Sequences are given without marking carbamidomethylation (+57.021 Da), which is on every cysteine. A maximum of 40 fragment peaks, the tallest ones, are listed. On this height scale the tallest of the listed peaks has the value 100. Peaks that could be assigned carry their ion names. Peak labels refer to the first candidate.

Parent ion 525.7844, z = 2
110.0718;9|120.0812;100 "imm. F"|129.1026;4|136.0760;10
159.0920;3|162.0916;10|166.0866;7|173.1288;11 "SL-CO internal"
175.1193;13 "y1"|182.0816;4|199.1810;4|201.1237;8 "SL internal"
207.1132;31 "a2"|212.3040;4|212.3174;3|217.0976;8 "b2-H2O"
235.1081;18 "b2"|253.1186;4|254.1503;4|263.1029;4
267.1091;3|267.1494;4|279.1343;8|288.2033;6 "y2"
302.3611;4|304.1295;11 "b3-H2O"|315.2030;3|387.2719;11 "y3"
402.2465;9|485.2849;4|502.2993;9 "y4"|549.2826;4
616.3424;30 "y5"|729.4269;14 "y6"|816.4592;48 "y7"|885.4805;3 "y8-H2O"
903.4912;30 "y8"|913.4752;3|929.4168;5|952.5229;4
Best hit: FSSLNDVIR (99%)
PTMs: none | Theoretical neutral mass: 1049.5506 Da

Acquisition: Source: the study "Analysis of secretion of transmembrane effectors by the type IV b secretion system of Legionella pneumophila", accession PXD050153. Sampled organism(s): Legionella pneumophila. Peptides were generated by digestion with trypsin. Fragmentation was carried out by HCD, with Q Exactive as the instrument.